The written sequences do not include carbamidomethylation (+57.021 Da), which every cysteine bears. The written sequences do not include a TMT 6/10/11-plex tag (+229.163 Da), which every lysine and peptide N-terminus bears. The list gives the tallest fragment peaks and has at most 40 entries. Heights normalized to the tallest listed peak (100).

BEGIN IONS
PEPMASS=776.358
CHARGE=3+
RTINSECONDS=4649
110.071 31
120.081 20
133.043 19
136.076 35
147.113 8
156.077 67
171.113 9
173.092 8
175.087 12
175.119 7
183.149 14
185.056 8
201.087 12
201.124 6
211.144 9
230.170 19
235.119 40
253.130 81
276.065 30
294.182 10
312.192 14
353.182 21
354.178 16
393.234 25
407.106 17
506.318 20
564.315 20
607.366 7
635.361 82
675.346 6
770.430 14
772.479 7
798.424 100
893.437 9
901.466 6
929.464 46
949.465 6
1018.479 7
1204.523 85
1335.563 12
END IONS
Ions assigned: H immonium = 110.07 | C(cam) immonium = 133.04 | Y immonium = 136.08 | y1 = 156.08 | internal VA = 171.11 | internal AE-CO = 173.09 | internal PI-CO = 183.15 | internal AE = 201.09 | internal PI = 211.14 | whole tag = 230.17 | y2-H2O = 235.12 | y2 = 253.13 | internal CD = 276.07 | internal PIT-H2O = 294.18 | internal PIT = 312.19 | y3 = 354.18 | b1 = 393.23 | internal MCD = 407.11 | b2 = 506.32 | y5 = 564.32 | a3 = 607.37 | b3 = 635.36 | y6-H2O = 675.35 | a4 = 770.43 | b4 = 798.42 | y8 = 893.44 | a5 = 901.47 | b5 = 929.46 | b7 = 1204.52 | b8 = 1335.56
Assignment: YIEYMCDMVAEEPITPH - secure, 99%
Modifications: only the fixed ones
Molecular formula: C100[13C]4H156N21[15N]O32S3
Monoisotopic mass: 2326.0523 Da
Share of listed intensity explained: 89%
Taxon: Homo sapiens
Measured neutral mass: 2326.052 Da
Residues whose order the peaks leave open: C6-D7, A10-E12, P13-I14

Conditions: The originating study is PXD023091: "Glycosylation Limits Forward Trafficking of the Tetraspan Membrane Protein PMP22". Sample source (organism): Homo sapiens. Conditions of this sample: strain: HEK293; material: cell lysate; treatment: anti-myc co-immunoprecipitation (PMP22 bait); extract: anti-myc immunoprecipitate; method: TMT 6-plex, MudPIT LC-MS/MS. Protease used: trypsin. The data were collected using HCD fragmentation.